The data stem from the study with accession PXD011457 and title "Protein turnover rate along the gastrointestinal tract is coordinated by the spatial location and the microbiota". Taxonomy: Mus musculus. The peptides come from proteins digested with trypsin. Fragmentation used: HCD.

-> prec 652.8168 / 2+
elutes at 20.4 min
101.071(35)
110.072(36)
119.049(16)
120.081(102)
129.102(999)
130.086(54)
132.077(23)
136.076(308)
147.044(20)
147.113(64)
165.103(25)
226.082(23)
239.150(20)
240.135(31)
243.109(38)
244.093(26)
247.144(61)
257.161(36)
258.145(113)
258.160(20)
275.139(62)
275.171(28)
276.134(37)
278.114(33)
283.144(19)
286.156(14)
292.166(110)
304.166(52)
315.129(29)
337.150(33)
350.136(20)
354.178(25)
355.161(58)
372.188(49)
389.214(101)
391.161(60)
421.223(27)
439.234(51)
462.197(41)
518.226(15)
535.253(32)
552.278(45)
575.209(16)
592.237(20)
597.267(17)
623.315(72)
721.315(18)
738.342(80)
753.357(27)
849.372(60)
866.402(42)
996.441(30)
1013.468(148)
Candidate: YKFQDAYNQK, secure, 99%
Mods: none
Formula: C60H85N15O18
Theoretical neutral mass: 1303.6197 Da
Precursor mass error: -0.5 ppm
Share of listed intensity explained: 85%
Cleavages seen: 8 of 9
Neutral mass: 1303.619 Da
Labelled peaks: immonium Q at 101.071; immonium F at 120.081; y1-H2O at 129.102; y1-NH3 at 130.086; immonium Y at 136.076; y1 at 147.113; internal-NQ at 243.109; internal-QD at 244.093; y2-H2O at 257.161; y2-NH3 at 258.145; b2-NH3 at 275.139; y2 at 275.171; internal-FQ at 276.134; internal-YN at 278.114; b2 at 292.166; internal-QDA at 315.129; internal-DAY at 350.136; y3-NH3 at 372.188; y3 at 389.214; internal-FQD at 391.161; b3-H2O at 421.223; b3 at 439.234; internal-FQDA at 462.197; y4-NH3 at 535.253; y4 at 552.278; y5 at 623.315; y6-NH3 at 721.315; y6 at 738.342; b6 at 753.357; y7-NH3 at 849.372; y7 at 866.402; y8-NH3 at 996.441; y8 at 1013.468